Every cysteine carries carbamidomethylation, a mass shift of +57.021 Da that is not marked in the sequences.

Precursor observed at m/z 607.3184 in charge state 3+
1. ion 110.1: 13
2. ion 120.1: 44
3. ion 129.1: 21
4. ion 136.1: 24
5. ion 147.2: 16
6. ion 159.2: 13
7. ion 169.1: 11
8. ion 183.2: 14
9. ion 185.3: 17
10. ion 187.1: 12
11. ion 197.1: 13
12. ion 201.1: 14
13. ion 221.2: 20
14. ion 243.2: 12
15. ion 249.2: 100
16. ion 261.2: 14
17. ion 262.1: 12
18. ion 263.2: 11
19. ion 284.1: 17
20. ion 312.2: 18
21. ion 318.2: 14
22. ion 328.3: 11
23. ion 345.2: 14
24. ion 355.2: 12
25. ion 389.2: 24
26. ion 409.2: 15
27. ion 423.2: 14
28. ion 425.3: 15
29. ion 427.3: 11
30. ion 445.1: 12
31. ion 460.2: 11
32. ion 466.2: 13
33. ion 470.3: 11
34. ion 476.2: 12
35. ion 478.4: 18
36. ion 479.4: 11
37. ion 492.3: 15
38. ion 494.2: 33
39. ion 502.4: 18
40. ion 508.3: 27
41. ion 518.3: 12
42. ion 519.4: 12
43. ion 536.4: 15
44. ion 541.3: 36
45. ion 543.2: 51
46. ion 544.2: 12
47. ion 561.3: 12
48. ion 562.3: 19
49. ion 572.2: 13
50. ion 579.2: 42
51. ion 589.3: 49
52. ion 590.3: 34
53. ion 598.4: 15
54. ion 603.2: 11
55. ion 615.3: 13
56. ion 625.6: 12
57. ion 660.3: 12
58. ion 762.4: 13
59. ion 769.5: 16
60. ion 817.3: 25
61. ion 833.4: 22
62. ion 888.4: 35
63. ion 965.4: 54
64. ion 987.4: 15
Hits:
1. N[Deamidated]YRPVADAVAM[Oxidation]LLAGNK | good
Modifications: deamidation on N1 and oxidation on M11; Monoisotopic mass: 1818.9298 Da; Precursor error: +1.9 ppm; Bonds covered: 10 of 16; Order not fixed by the main ion series: N1-D7
Ions assigned: [(129.1, "y1-18"), (136.1, "imm(Y)"), (147.2, "y1"), (243.2, "y2-18"), (261.2, "y2"), (318.2, "y3"), (389.2, "y4"), (409.2, "b7^2+"), (494.2, "b9^2+"), (502.4, "y5 or y10^2+"), (598.4, "y6-17"), (615.3, "y6"), (660.3, "b12^2+"), (762.4, "y7"), (817.3, "b7"), (833.4, "y8"), (888.4, "b8"), (987.4, "b9")]

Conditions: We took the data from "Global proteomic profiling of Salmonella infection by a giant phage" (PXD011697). Organism: Salmonella phage SPN3US. Sample details: material: cells; medium: M9CA medium with glucose. Digested with trypsin. Measurements were performed with Orbitrap Fusion Lumos as the instrument. Low-resolution MS/MS; allow 0.5 m/z on fragment masses.